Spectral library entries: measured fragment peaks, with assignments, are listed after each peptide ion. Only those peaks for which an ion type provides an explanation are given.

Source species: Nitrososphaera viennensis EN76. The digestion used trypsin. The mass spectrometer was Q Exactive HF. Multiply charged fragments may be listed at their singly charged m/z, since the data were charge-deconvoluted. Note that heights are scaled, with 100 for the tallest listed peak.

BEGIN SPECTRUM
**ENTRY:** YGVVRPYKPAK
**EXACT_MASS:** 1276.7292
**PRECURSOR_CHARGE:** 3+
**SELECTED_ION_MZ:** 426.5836
       m/z     Height      label
================================
   112.087          4 immonium R-NH3
   129.102         12     y1-H2O
   130.086          2     y1-NH3
   136.076        100 immonium Y
   147.113          5         y1
   218.150          2         y2
   221.092          3         b2
   297.191          2     y3-H2O
   315.202         10         y3
   412.266          3   int GVVR
   958.584          7         y8
  1057.650          7         y9
  1114.672         46        y10
END SPECTRUM
Probability correct: 99%

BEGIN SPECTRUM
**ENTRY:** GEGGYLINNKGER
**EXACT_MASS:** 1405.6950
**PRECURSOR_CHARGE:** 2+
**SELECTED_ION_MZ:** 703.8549
       m/z     Height      label
================================
   102.055          5 immonium E
   136.075         20 immonium Y
   159.077         15         a2
   175.119         26         y1
   187.071         18         b2
   227.176          5     int LI
   244.093          6         b3
   278.112         19    int GGY
   301.114         14         b4
   334.177          5    int GYL
   361.184         20         y3
   391.198         12   int GGYL
   415.728          9       y7++
   436.182         29         a5
   446.167         12     b5-H2O
   464.179         12         b5
   472.272         16       y8++
   489.280          8         y4
   549.267         14         a6
   559.252          9     b6-H2O
   577.265         10         b6
   603.323         19         y5
   694.852          7 precursor-H2O++
   695.344          9 precursor-NH3++
   700.339         12     y6-NH3
   717.363         88         y6
   813.422         12     y7-NH3
   830.448        100         y7
   943.532         78         y8
  1106.598         39         y9
  1163.619         26        y10
  1220.639         74        y11
END SPECTRUM
Probability correct: 99%

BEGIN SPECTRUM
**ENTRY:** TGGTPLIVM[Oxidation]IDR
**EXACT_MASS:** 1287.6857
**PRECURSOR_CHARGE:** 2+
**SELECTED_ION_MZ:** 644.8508
       m/z     Height      label
================================
   131.081         11         a2
   159.076         17         b2
   175.119         20         y1
   216.098         21         b3
   289.150          7         a4
   299.135         16     b4-H2O
   317.146         12         b4
   324.228          5    int PLI
   403.231          4         y3
   509.271          5     b6-H2O
   550.266          8         y4
   585.334         11   y5-CH4SO
   649.334         26         y5
   698.419          5   y6-CH4SO
   762.418         24         y6
   875.503         19         y7
   908.555         46   y8-CH4SO
   972.556        100         y8
  1112.613          8    y10-H2O
  1288.696         24  precursor
END SPECTRUM
Probability correct: 99%

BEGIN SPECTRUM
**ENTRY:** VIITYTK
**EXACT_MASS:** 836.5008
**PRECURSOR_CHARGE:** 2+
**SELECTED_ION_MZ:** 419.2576
       m/z     Height      label
================================
    72.081        100 immonium V
    84.081          4 immonium K-NH3
    86.097         70 immonium L/I
   129.102          9     y1-H2O
   130.086          3     y1-NH3
   136.076         42 immonium Y
   147.113         11         y1
   185.165         59         a2
   187.144          1  int IT-CO
   197.128          2 int IT-H2O
   199.180          4  int II-CO
   213.160         14         b2
   215.139          4     int IT
   227.175          2     int II
   230.150          3     y2-H2O
   237.123          3  int TY-CO
   248.160         15         y2
   265.118          4     int TY
   366.167          1    int TYT
   393.214          1     y3-H2O
   411.223         14         y3
   479.249          3   int ITYT
   494.261          2     y4-H2O
   512.271         17         y4
   607.342          5     y5-H2O
   625.354         40         y5
   738.445          7         y6
END SPECTRUM
Probability correct: 99%